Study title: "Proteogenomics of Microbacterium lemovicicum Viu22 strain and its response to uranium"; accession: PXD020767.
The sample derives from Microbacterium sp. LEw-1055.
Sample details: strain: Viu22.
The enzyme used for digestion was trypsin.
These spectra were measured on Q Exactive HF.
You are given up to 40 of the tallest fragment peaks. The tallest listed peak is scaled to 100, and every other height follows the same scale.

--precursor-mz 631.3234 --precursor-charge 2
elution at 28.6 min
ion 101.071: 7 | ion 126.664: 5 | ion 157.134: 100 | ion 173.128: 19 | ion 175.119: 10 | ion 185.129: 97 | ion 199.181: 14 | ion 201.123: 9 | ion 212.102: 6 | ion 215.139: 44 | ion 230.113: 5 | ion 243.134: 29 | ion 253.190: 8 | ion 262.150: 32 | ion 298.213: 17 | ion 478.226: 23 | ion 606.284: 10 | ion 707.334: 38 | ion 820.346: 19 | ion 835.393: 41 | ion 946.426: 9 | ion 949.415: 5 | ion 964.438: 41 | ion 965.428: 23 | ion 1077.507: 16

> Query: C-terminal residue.
That is arginine (R).

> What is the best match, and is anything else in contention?
ALLEQTQSESR
Estimated confidence: 99%
Not ruled out: none close

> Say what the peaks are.
101.071  immonium Q
157.134  a2
175.119  y1
185.129  b2
212.102  int. QT-18
215.139  int. LE-28
230.113  int. QT
243.134  int. LE
262.150  y2
298.213  b3
478.226  y4
606.284  y5
707.334  y6
835.393  y7
946.426  y8-18
964.438  y8

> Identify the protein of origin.
Small ribosomal subunit protein bS1 (rpsA, A0A147FBD4, Microbacterium testaceum), residues 191 to 201; the same sequence is also encoded elsewhere (other genes: 2).

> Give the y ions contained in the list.
y1, y2, y4, y5, y6, y7 and y8.